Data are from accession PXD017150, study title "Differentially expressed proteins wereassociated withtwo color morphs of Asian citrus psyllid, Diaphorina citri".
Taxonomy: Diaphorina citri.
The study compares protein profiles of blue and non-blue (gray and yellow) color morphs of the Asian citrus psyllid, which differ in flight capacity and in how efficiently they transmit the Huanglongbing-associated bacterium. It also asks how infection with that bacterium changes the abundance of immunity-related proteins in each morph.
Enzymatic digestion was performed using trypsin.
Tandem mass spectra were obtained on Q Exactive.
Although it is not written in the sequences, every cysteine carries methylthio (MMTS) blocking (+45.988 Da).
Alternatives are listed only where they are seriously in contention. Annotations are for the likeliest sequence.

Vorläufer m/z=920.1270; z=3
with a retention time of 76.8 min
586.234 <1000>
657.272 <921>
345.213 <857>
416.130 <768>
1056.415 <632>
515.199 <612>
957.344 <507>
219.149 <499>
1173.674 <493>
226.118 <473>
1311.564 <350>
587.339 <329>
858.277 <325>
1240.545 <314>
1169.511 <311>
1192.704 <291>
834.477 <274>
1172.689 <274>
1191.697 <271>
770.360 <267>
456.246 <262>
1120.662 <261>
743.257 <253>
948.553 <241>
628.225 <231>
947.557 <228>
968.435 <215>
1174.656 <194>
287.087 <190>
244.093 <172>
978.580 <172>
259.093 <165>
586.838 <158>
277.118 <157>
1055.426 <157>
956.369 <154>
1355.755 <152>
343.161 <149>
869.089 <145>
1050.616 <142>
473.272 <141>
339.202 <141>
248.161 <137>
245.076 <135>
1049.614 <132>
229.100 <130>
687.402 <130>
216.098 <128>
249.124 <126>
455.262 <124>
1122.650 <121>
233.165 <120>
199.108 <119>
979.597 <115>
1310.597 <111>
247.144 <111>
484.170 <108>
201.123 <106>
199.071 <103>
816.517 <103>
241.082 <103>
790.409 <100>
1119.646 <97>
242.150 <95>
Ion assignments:
- 219.149: a2
- 244.093: int N[Deamidated]GA
- 247.144: b2
- 248.161: y2
- 339.202: int PQL
- 343.161: int VN[Deamidated]GA
- 345.213: y3
- 455.262: y4-H2O
- 456.246: y4-NH3
- 473.272: y4
- 586.838: y10(2+)
- 687.402: y6
- 834.477: y7
- 947.557: y8
- 948.553: y8 iso1
- 968.435: b9
First choice: FVN[Deamidated]GAVDTYFIDENPQLFTLQPTK (confidence 0.75)